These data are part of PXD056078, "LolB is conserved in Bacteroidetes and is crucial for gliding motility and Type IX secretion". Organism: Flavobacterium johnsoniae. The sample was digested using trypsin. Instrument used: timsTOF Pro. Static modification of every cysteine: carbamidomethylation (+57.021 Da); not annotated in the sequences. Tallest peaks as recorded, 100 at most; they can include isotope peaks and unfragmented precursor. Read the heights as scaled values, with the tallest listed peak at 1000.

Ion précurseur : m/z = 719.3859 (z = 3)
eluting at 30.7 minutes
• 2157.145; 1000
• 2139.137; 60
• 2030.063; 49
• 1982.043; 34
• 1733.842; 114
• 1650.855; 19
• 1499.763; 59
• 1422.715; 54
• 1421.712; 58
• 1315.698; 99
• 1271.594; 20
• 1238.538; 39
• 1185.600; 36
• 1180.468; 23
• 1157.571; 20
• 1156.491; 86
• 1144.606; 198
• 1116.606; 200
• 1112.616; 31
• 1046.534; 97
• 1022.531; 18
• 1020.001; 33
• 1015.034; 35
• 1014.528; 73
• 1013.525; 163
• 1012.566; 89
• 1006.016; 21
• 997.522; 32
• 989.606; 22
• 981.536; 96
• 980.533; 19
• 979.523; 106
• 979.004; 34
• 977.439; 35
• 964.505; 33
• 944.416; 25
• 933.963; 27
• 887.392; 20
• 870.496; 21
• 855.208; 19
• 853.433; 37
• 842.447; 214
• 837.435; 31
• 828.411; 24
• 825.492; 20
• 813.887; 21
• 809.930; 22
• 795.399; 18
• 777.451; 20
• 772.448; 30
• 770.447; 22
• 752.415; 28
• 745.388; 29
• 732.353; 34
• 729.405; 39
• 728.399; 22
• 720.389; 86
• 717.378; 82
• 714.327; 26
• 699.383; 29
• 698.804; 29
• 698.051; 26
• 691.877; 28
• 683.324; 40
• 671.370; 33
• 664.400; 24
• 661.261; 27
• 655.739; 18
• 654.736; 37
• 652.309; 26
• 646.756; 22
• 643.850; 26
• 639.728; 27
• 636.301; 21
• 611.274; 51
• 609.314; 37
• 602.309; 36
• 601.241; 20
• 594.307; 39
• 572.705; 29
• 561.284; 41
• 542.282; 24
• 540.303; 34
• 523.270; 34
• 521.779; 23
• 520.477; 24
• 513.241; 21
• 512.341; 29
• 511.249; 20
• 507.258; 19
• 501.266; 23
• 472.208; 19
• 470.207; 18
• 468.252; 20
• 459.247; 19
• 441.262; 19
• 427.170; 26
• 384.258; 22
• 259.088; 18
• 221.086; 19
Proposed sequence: KAALKEEM(ox)QVGINAYALYK 0.50; else KAALKEEM(ox)QVGLNAYALYK 0.50
These differ only by I and L, which have the same mass.
Measured neutral mass: 2155.136 Da
Assigned peaks (first sequence): y6 = 728.399; y7 = 842.447; y9 = 1012.566; y17(2+) = 979.004; b4 = 384.258; b7 = 770.447; b8(2+) = 459.247; b9(2+) = 523.270; b10 = 1144.606; b14 = 1499.763; y14-H2O(2+) = 813.887; y18-NH3(2+) = 1006.016; b9-CH4SO = 981.536; a10 = 1116.606; parent-CH4SO(3+) = 698.051